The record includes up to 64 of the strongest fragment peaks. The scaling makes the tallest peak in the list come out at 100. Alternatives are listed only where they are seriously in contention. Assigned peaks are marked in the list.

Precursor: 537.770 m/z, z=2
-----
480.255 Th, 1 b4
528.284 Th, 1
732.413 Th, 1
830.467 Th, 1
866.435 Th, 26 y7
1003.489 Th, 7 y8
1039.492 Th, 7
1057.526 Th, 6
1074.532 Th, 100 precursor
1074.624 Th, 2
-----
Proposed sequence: AHGK(hib)DFASR
Estimated confidence: low

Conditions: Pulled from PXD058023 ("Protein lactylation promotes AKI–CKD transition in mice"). The sample was sourced from Mus musculus. Sample conditions: material: kidney. Protein cleavage by trypsin. The instrument in this experiment was timsTOF Pro. Multiply charged fragments may be listed at their singly charged m/z, since the data were charge-deconvoluted.